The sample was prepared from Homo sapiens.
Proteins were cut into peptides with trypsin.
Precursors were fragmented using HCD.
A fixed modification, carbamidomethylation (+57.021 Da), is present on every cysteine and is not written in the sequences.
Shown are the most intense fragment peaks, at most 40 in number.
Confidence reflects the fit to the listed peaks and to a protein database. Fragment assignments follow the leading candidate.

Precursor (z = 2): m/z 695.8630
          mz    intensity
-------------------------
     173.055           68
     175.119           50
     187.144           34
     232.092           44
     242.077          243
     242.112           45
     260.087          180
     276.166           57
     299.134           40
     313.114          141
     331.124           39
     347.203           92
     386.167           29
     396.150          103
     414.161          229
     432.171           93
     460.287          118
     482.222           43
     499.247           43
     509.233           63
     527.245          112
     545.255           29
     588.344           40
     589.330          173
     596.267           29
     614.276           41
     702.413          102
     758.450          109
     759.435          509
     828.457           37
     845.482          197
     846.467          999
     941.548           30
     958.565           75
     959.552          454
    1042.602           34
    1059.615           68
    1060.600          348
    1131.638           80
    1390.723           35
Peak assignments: y1 +R = 175.119, y2 +T = 276.166, y3 +A = 347.203, y4 +L = 460.287, y5 +Q[Deamidated] = 589.330, y6 +I = 702.413, y7 +G = 759.435, y8 +S = 846.467, y9 +L = 959.552, y10 +T = 1060.600, y11 +A = 1131.638, b2 +DG = 173.055, b3 +S = 260.087, b4 +A = 331.124, b5 +T = 432.171, b6 +L = 545.255, y8-H2O = 828.457, y9-H2O = 941.548, b3-H2O = 242.077, b4-H2O = 313.114, b5-H2O = 414.161, b6-H2O = 527.245, b7-H2O = 614.276, a3 = 232.092, prec = 1390.723
Sequences that fit:
* DGSATLSGIQ[Deamidated]LATR (prob. 0.99)
Modified residues: deamidation on Q10
Monoisotopic mass: 1389.7100 Da
Intensity explained: 82%
Bonds covered: 12 of 13
From protein: Early estrogen-induced gene 1 protein (EEIG1, Q5T9C2)
Residues whose order the peaks leave open: D1-G2